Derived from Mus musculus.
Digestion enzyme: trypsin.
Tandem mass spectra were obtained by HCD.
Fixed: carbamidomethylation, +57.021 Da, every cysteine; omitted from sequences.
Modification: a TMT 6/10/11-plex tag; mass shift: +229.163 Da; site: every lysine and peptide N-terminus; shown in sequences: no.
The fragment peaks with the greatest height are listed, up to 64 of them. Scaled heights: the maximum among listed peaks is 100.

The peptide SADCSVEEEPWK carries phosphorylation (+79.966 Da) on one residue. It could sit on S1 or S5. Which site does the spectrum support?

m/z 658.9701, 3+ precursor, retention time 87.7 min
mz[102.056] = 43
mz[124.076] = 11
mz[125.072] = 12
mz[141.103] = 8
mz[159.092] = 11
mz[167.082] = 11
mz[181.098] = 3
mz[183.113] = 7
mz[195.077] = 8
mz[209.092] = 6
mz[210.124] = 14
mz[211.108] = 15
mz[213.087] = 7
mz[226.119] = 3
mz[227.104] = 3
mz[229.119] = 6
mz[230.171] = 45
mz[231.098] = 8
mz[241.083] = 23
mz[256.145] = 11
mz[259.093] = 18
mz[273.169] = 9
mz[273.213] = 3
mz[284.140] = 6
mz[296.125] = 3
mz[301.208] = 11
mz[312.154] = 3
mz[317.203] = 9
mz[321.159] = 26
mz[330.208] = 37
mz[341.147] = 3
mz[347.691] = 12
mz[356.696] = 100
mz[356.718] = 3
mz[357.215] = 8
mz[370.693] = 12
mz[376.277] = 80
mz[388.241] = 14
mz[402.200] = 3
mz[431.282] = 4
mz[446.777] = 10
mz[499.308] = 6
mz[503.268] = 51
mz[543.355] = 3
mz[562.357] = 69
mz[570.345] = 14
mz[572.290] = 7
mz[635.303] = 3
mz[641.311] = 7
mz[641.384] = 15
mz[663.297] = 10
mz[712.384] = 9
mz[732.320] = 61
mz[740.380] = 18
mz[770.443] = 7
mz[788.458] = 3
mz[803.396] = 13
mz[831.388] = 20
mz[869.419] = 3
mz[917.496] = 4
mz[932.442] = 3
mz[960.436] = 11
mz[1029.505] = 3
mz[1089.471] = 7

S5 carries the modification: SADCS[+79.9663]VEEEPWK. Localization to S5 is in line with b2 at 388.241, b3 at 503.268 and b4 at 663.297; localization to S1 is not.

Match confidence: 0.99
Assignments: 102.056 -> imm. E | 159.092 -> imm. W | 209.092 -> internal-EP-H2O | 211.108 -> internal-VE-H2O | 227.104 -> internal-EP | 229.119 -> internal-VE | 230.171 -> whole tag | 231.098 -> internal-EE-CO | 241.083 -> internal-EE-H2O | 256.145 -> internal-PW-CO | 259.093 -> internal-EE | 273.169 -> y2-NH3(2+) | 284.140 -> internal-PW | 317.203 -> b1 | 330.208 -> y3(2+) | 376.277 -> y1 | 388.241 -> b2 | 503.268 -> b3 | 562.357 -> y2 | 635.303 -> a4 | 663.297 -> b4 | 732.320 -> b5-H3PO4 | 770.443 -> y4-H2O | 788.458 -> y4 | 831.388 -> b6-H3PO4 | 917.496 -> y5 | 960.436 -> b7-H3PO4 | 1029.505 -> y6-NH3 | 1089.471 -> b8-H3PO4